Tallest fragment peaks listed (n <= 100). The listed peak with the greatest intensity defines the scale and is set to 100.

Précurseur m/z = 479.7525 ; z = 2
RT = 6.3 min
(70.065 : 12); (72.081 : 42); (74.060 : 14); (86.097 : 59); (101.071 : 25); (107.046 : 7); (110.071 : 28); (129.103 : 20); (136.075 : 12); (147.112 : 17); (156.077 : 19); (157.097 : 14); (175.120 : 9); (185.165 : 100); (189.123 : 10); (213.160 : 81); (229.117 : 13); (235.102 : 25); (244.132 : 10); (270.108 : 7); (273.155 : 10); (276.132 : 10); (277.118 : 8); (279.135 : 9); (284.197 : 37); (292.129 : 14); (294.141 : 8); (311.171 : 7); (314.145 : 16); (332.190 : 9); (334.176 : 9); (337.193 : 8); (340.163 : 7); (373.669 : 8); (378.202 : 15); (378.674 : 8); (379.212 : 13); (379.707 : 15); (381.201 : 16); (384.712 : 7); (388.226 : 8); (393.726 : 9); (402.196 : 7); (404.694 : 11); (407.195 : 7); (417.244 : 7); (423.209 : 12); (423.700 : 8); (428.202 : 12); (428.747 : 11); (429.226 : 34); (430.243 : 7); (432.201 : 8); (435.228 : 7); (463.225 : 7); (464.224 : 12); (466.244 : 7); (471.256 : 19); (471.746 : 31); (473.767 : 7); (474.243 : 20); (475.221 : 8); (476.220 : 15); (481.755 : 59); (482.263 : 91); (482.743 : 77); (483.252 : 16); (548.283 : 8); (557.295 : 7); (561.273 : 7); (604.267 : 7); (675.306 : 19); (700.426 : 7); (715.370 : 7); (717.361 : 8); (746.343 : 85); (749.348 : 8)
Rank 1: LVAAENADR (very likely, 90%)
Modified residues: none | Chemical formula: C39H67N13O15 | Calculated mass: 957.4880 Da | Precursor mass error: +2.6 ppm | Cleavages seen: 6 of 8 | Order taken from the database: N6-D8
Ion assignments:
  185.165 a2
  746.343 y7
  213.160 b2
  86.097 imm L/I
  72.081 imm V
  284.197 b3
  675.306 y6
  423.209 y8^2
  175.120 y1
  373.669 y7^2
  475.221 y4
  604.267 y5

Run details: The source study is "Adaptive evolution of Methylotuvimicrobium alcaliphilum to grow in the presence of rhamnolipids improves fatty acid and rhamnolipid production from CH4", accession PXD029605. Sampled organism(s): Methylotuvimicrobium alcaliphilum 20Z. The sample: material: cells; medium: Pi medium with methane. For digestion, trypsin was used. The experiment used 6550 iFunnel Q-TOF LC/MS as its mass spectrometer.